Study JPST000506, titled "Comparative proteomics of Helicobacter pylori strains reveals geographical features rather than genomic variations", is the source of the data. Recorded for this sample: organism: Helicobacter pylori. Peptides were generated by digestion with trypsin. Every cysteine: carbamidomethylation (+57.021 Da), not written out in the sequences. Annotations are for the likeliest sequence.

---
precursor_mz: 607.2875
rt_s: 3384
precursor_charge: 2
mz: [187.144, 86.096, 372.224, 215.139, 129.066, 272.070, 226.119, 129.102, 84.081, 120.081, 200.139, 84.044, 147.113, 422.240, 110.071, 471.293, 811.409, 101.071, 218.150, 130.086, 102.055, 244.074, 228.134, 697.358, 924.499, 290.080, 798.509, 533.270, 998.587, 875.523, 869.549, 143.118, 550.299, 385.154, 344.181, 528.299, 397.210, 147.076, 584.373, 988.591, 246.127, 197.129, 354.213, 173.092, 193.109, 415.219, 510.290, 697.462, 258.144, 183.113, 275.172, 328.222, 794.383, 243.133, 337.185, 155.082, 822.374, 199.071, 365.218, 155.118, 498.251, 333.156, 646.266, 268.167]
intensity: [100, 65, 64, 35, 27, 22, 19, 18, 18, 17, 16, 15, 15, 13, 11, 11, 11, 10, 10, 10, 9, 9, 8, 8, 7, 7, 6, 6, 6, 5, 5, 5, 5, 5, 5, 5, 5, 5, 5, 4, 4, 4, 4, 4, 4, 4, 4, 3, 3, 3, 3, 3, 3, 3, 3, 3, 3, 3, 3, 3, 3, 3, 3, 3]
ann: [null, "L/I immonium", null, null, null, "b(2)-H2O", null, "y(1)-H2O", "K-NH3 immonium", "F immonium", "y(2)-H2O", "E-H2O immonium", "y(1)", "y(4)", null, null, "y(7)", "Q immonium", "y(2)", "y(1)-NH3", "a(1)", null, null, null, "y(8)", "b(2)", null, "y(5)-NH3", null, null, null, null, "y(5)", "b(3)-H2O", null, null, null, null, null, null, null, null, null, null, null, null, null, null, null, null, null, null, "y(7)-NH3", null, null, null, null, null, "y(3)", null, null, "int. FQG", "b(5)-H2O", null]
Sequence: ECLNFQGFAK, 0.99
PTMs: only the fixed ones
Chemical formula: C54H80N14O16S
Calculated monoisotopic mass: 1212.5597 Da
Cleavages seen: 7 of 9
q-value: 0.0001
Neutral mass: 1212.560 Da
Likely co-fragmented peptide: TLEATLLVPQK, charge 2, m/z 606.86; its peaks: b(2) 215.139, y(2) 275.172, b(3) 344.181, y(3) 372.224, b(4) 415.219, y(4) 471.293, y(5) 584.373, y(6) 697.462, y(7) 798.509, y(8) 869.549, y(9) 998.587